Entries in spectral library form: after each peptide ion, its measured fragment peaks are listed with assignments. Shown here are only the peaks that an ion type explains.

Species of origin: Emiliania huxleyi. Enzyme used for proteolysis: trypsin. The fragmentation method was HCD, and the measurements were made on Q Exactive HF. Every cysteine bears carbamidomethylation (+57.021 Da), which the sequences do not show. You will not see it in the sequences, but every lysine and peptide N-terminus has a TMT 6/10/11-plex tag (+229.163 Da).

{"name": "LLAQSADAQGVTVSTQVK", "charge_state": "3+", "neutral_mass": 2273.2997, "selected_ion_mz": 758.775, "peaks": [[101.0714, 5, "Imm-Q"], [141.0660, 4, "int. SA-H2O"], [158.0927, 3, "int. QG-CO"], [159.0767, 11, "int. SA"], [173.1287, 10, "int. VT-CO"], [183.1131, 5, "int. VT-H2O"], [186.0876, 6, "int. QG"], [187.0716, 7, "int. AD"], [200.1032, 6, "int. AQ"], [201.1236, 7, "int. VT"], [212.1032, 4, "int. TQ-H2O"], [230.1136, 3, "int. TQ"], [230.1704, 100, "whole tag"], [240.1344, 8, "int. GVT-H2O"], [257.1246, 4, "int. AQG"], [258.1451, 4, "int. GVT"], [274.1035, 11, "int. SAD"], [315.2596, 16, "a1+"], [343.2545, 33, "b1+"], [345.1406, 2, "int. SADA"], [359.2502, 3, "y1-NH3+"], [376.2760, 87, "y1+"], [428.3443, 4, "a2+"], [456.3385, 26, "b2+"], [475.3445, 46, "y2+"], [527.3759, 23, "b3+"], [585.3934, 2, "y3-H2O+"], [586.3762, 6, "y3-NH3+"], [603.4034, 10, "y3+"], [627.4395, 3, "a4+"], [655.4344, 26, "b4+"], [704.4512, 7, "y4+"], [724.4559, 6, "b5-H2O+"], [742.4662, 7, "b5+"], [791.4831, 11, "y5+"], [795.4924, 4, "b6-H2O+"], [813.5023, 4, "b6+"], [890.5521, 2, "y6+"], [928.5306, 18, "b7+"], [991.6001, 3, "y7+"], [999.5676, 8, "b8+"], [1184.6538, 2, "b10+"]]}
Confidence: 0.99

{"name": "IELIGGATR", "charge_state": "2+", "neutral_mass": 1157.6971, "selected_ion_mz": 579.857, "peaks": [[102.0554, 5, "Imm-E"], [112.0873, 9, "Imm-R-NH3"], [145.0973, 1, "int. AT-CO"], [155.0816, 2, "int. AT-H2O"], [157.1085, 4, "y1-H2O+"], [158.0927, 20, "y1-NH3+"], [171.1129, 4, "int. IG"], [173.0923, 1, "int. AT"], [175.1192, 45, "y1+"], [186.0874, 2, "int. GGA"], [215.1393, 3, "int. EL-CO"], [230.1138, 1, "int. GAT"], [230.1705, 100, "whole tag"], [243.1340, 6, "int. EL"], [259.1401, 12, "y2-NH3+"], [276.1669, 4, "y2+"], [287.1353, 5, "int. GGAT"], [299.1712, 1, "int. IGGA"], [315.2596, 29, "a1+"], [343.2545, 36, "b1+"], [387.1995, 1, "y4-NH3+"], [404.2261, 4, "y4+"], [444.2206, 6, "y5-NH3+"], [444.3023, 9, "a2+"], [461.2470, 13, "y5+"], [472.2972, 42, "b2+"], [557.3048, 1, "y6-NH3+"], [557.3859, 8, "a3+"], [567.3704, 1, "b3-H2O+"], [570.8516, 3, "precursor-H2O++"], [574.3312, 8, "y6+"], [585.3813, 37, "b3+"], [680.4531, 1, "b4-H2O+"], [687.4156, 15, "y7+"], [698.4660, 11, "b4+"], [755.4870, 6, "b5+"], [798.4469, 3, "y8-H2O+"], [812.5079, 14, "b6+"], [816.4576, 11, "y8+"], [855.5485, 2, "a7+"], [883.5435, 6, "b7+"]]}
Confidence: 0.99

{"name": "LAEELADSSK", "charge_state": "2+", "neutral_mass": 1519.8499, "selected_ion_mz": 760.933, "peaks": [[230.1704, 100, "whole tag"], [315.2595, 16, "a1+"], [343.2544, 23, "b1+"], [358.2656, 1, "y1-H2O+"], [376.2759, 17, "y1+"], [386.2964, 3, "a2+"], [414.2915, 12, "b2+"], [463.3081, 6, "y2+"], [515.3394, 3, "a3+"], [532.3296, 1, "y3-H2O+"], [543.3342, 11, "b3+"], [550.3401, 24, "y3+"], [644.3828, 4, "a4+"], [665.3670, 4, "y4+"], [672.3766, 12, "b4+"], [736.4052, 4, "y5+"], [785.4608, 4, "b5+"], [849.4889, 3, "y6+"], [856.4993, 4, "b6+"], [971.5255, 8, "b7+"], [978.5306, 2, "y7+"], [1107.5739, 1, "y8+"]]}
Confidence: 0.99

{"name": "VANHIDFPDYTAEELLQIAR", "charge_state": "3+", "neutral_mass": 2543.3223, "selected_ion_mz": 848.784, "peaks": [[110.0718, 89, "Imm-H"], [120.0812, 35, "Imm-F"], [136.0760, 51, "Imm-Y"], [155.0818, 4, "int. TA-H2O"], [158.0927, 6, "y1-NH3+"], [173.0924, 4, "int. TA"], [175.1193, 23, "y1+"], [185.0924, 9, "int. PD-CO"], [201.0873, 7, "int. AE"], [201.1236, 3, "int. ID-CO"], [213.0873, 28, "int. PD"], [215.1393, 3, "int. EL-CO"], [229.1189, 3, "int. ID"], [229.1299, 4, "y2-NH3+"], [230.1706, 63, "whole tag"], [235.1080, 6, "int. DF-CO"], [242.1501, 6, "int. LQ"], [243.1345, 3, "int. EL"], [246.1565, 6, "y2+"], [251.1028, 7, "int. DY-CO"], [263.1025, 3, "int. DF"], [279.0981, 4, "int. DY"], [301.2440, 13, "a1+"], [317.1873, 4, "b4-H2O++"], [317.6796, 8, "b4-NH3++"], [326.1928, 53, "b4++"], [329.2390, 25, "b1+"], [355.2344, 3, "int. LLQ"], [359.2404, 5, "y3+"], [366.1778, 4, "int. HID"], [372.2812, 4, "a2+"], [376.1505, 5, "int. PDY"], [382.7350, 6, "b5++"], [400.2762, 29, "b2+"], [431.7350, 18, "b6-NH3++"], [440.2485, 57, "b6++"], [486.3242, 14, "a3+"], [487.2983, 5, "y4+"], [513.7831, 3, "b7++"], [514.3194, 100, "b3+"], [600.3838, 6, "y5+"], [623.3835, 17, "a4+"], [634.3514, 8, "b4-NH3+"], [651.3784, 37, "b4+"], [713.4679, 7, "y6+"], [764.4625, 4, "b5+"], [842.5096, 9, "y7+"], [879.4897, 18, "b6+"], [971.5530, 8, "y8+"], [998.5637, 3, "a7+"], [1026.5580, 5, "b7+"], [1042.5905, 8, "y9+"], [1143.6389, 4, "y10+"]]}
Confidence: 0.99

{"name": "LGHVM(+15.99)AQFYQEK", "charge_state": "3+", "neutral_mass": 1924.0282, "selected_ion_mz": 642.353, "peaks": [[101.0714, 3, "Imm-Q"], [110.0717, 11, "Imm-H"], [120.0811, 8, "Imm-F"], [136.0759, 15, "Imm-Y"], [230.1704, 100, "whole tag"], [269.1712, 17, "b3++"], [315.2595, 7, "a1+"], [318.7053, 13, "b4++"], [343.2544, 13, "b1+"], [376.2759, 36, "y1+"], [392.2230, 27, "b5++"], [400.2759, 14, "b2+"], [427.7413, 5, "b6++"], [487.3084, 5, "y2-H2O+"], [491.7710, 3, "b7++"], [505.3187, 10, "y2+"], [509.3404, 9, "a3+"], [537.3351, 32, "b3+"], [608.4086, 3, "a4+"], [615.3655, 3, "y3-H2O+"], [616.3490, 4, "y3-NH3+"], [633.3779, 5, "y3+"], [636.4041, 7, "b4+"], [796.4393, 3, "y4+"], [943.5091, 3, "y5+"]]}
Confidence: 0.99

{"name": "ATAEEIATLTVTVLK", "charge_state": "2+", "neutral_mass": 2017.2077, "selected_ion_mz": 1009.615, "peaks": [[102.0555, 2, "Imm-E"], [145.0974, 3, "int. TA-CO"], [155.0817, 4, "int. TA-H2O"], [173.0923, 4, "int. TA"], [173.1287, 7, "int. TV-CO"], [183.1132, 3, "int. TV-H2O"], [187.1444, 4, "int. TL-CO"], [197.1286, 5, "int. TL-H2O"], [201.0871, 6, "int. AE"], [201.1235, 5, "int. TV"], [215.1391, 4, "int. TL"], [230.1705, 100, "whole tag"], [241.0823, 3, "int. EE-H2O"], [243.1346, 3, "int. EI"], [259.0929, 2, "int. EE"], [273.2126, 20, "a1+"], [301.2076, 32, "b1+"], [302.1351, 1, "int. TAE"], [359.2491, 3, "y1-NH3+"], [374.2604, 5, "a2+"], [376.2760, 64, "y1+"], [384.2452, 2, "b2-H2O+"], [402.2553, 26, "b2+"], [445.2979, 7, "a3+"], [455.2816, 4, "b3-H2O+"], [473.2924, 19, "b3+"], [489.3601, 35, "y2+"], [574.3405, 9, "a4+"], [588.4288, 12, "y3+"], [602.3351, 33, "b4+"], [689.4764, 15, "y4+"], [703.3828, 13, "a5+"], [713.3679, 1, "b5-H2O+"], [731.3776, 60, "b5+"], [788.5446, 6, "y5+"], [816.4656, 5, "a6+"], [844.4617, 20, "b6+"], [889.5924, 6, "y6+"], [915.5000, 15, "b7+"], [998.5358, 9, "b8-H2O+"], [1000.6047, 2, "precursor-H2O++"], [1002.6735, 3, "y7+"], [1016.5464, 8, "b8+"], [1103.7241, 3, "y8+"], [1111.6191, 5, "b9-H2O+"], [1174.7612, 4, "y9+"], [1212.6663, 3, "b10-H2O+"], [1230.6785, 1, "b10+"]]}
Confidence: 0.99